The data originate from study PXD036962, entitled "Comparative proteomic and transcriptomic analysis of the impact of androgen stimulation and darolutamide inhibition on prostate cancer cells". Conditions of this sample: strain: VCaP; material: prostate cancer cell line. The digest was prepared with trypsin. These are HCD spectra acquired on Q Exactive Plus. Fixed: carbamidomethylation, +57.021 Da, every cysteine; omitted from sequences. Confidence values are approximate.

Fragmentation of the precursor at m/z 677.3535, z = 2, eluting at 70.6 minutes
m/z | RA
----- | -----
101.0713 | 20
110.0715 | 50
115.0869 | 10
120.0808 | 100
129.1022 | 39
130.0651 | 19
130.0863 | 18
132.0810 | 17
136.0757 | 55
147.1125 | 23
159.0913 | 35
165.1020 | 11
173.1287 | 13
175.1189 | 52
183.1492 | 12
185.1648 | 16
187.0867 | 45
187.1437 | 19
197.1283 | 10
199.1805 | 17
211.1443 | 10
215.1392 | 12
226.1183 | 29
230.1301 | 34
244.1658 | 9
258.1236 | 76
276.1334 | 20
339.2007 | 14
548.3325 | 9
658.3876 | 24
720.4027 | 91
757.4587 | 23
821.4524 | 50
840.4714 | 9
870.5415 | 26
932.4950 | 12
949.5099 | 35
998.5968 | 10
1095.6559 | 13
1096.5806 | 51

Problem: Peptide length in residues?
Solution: Residue count: 11.

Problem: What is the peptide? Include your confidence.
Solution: AWFQTPYATIR
How sure: very high

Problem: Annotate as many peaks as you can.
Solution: 101.07 immonium Q; 120.08 immonium F; 136.08 immonium Y; 159.09 immonium W; 175.12 y1+; 187.14 internal-TI-CO; 197.13 internal-TI-H2O; 215.14 internal-TI; 230.13 a2+; 258.12 b2+; 276.13 internal-FQ; 720.40 y6+; 821.45 y7+; 949.51 y8+; 1096.58 y9+

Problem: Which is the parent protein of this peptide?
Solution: Chromodomain Y-like protein 2 (CDYL2, Q8N8U2), residues 377 to 387.

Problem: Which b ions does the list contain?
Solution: b2.

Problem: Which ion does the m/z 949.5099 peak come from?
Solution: It is y8+ at m/z 949.5099: the last 8 residues (QTPYATIR), charge 1+.

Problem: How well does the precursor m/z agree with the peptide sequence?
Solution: Theoretical m/z = 677.3511, thus error = +3.5 ppm.